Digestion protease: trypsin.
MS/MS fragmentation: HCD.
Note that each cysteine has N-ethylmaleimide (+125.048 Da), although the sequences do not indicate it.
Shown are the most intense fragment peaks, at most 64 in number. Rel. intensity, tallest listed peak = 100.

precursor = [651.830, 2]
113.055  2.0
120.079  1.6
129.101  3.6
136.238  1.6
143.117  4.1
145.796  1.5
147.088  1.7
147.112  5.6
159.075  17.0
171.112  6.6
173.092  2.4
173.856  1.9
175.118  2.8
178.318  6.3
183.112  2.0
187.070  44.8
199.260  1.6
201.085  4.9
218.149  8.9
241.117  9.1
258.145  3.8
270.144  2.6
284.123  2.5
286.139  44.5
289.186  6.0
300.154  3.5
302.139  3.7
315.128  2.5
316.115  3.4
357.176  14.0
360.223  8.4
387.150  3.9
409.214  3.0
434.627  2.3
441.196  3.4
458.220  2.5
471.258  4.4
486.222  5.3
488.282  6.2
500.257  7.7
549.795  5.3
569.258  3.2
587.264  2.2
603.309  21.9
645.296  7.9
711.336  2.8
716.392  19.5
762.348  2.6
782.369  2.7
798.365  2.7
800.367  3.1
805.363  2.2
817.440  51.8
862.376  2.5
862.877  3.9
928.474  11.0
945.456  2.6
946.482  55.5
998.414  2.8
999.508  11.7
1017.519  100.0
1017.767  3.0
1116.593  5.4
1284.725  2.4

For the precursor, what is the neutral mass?
That works out to 1301.645 Da: (m/z − 1.00728) × 2.

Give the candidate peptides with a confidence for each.
DAVAETLDQAAAK (99%)

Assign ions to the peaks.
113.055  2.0 unassigned
120.079  1.6 unassigned
129.101  3.6 y1-H2O
136.238  1.6 unassigned
143.117  4.1 int AV-CO
145.796  1.5 unassigned
147.088  1.7 unassigned
147.112  5.6 y1
159.075  17.0 a2
171.112  6.6 int AV
173.092  2.4 int AE-CO
173.856  1.9 unassigned
175.118  2.8 unassigned
178.318  6.3 unassigned
183.112  2.0 unassigned
187.070  44.8 b2
199.260  1.6 unassigned
201.085  4.9 int AE
218.149  8.9 y2
241.117  9.1 unassigned
258.145  3.8 a3
270.144  2.6 unassigned
284.123  2.5 unassigned
286.139  44.5 b3
289.186  6.0 y3
300.154  3.5 int VAE
302.139  3.7 unassigned
315.128  2.5 int DQA
316.115  3.4 unassigned
357.176  14.0 b4
360.223  8.4 y4
387.150  3.9 unassigned
409.214  3.0 unassigned
434.627  2.3 unassigned
441.196  3.4 unassigned
458.220  2.5 unassigned
471.258  4.4 y5-NH3
486.222  5.3 b5
488.282  6.2 y5
500.257  7.7 y10-H2O++
549.795  5.3 y11-H2O++
569.258  3.2 b6-H2O
587.264  2.2 b6
603.309  21.9 y6
645.296  7.9 unassigned
711.336  2.8 unassigned
716.392  19.5 y7
762.348  2.6 unassigned
782.369  2.7 unassigned
798.365  2.7 unassigned
800.367  3.1 unassigned
805.363  2.2 unassigned
817.440  51.8 y8
862.376  2.5 unassigned
862.877  3.9 unassigned
928.474  11.0 y9-H2O
945.456  2.6 unassigned
946.482  55.5 y9
998.414  2.8 unassigned
999.508  11.7 y10-H2O
1017.519  100.0 y10
1017.767  3.0 unassigned
1116.593  5.4 y11
1284.725  2.4 unassigned

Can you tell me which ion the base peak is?
For m/z 1017.519, the assignment is y10: the last 10 residues (AETLDQAAAK), charge 1+.

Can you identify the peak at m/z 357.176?
The peak at m/z 357.176 comes from b4, that is, the first 4 residues (DAVA), charge 1+.

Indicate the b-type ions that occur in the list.
b2, b3, b4, b5 and b6.

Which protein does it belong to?
TATA-binding protein-associated factor mot1 (FGENESH: predicted gene_1.580, A0A0K3C4Z0, Rhodotorula toruloides), residues 1189 to 1201; number of other genes with the same peptide: 1.